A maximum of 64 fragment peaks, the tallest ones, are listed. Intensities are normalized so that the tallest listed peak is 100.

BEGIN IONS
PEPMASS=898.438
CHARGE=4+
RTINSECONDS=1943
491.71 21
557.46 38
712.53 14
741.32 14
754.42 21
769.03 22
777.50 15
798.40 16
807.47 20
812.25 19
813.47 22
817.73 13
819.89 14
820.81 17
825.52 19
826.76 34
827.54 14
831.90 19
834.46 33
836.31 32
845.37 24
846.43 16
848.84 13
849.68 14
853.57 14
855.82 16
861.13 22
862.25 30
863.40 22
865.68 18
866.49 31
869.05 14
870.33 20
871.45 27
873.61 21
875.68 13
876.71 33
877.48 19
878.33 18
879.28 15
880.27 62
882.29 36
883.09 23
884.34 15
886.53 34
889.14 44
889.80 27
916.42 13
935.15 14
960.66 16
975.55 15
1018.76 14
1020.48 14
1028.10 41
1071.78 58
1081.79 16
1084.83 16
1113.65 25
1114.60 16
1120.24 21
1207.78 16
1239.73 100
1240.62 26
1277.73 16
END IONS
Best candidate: SYKPNLAAHMPAAALNAAGSVHSPSTSM[+15.9949]ATSSQYR
Match probability: 98%
Lower-ranked matches: n/a
Modified residues: oxidation on M28; Molecular formula: C152H240N46O51S2; Intensity explained: 33%; Cleavages seen: 10 of 34; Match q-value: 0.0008; Observed mass: 3589.723 Da; Order not shown by the fragments: S1-K3, P4-A8, P11-A13, N16-V21, H22-M28, T30-R35
Peak labels: b9++ at 491.71 | b10++ at 557.46 | b14++ at 712.53 | y6+ at 741.32 | b15++ at 769.03 | y7+ at 812.25 | y25+++ at 826.76 | b8+ at 845.37 | b8+ isotope at 846.43 | b21++ at 1018.76 | y20++ at 1028.10 | y32+++ at 1071.78 | y21++ at 1084.83 | b10+ at 1113.65 | b10+ isotope at 1114.60 | y22++ at 1120.24 | y25++ at 1239.73

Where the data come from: The sample: run type: standard; material: synthetic tryptic peptide pool. Fragment spectra were generated by CID and measured on Orbitrap Fusion ETD. Fragment m/z values are accurate only to about 0.5. No biological sample was used; the peptides were synthesised.